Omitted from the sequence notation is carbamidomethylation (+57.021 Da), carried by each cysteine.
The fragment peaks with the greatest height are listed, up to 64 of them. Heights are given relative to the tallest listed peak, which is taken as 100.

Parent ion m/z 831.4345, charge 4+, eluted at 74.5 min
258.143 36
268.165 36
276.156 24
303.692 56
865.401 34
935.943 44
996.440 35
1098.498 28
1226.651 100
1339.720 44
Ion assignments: {"1226.65": "b12+", "1339.72": "b13+", "935.94": "y17++", "258.14": "y2-H2O+", "268.17": "int(PAV)", "996.44": "y8+", "865.40": "y7+", "276.16": "y2+"}
Top hit: KLPAVETLGSTEIIASDKTGTLTMNQM[Oxidation]TVEK
Assignment confidence: about even
Observed mass: 3321.709 Da

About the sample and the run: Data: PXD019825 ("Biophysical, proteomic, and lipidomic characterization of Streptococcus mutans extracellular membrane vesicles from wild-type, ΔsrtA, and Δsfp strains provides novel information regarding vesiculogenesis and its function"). This sample is of Streptococcus mutans serotype C origin. Sample details: material: cytoplasmic membrane; medium: Terleckyj defined medium; genotype: srtA deletion. Protease for the digest: trypsin. Run on Q Exactive HF.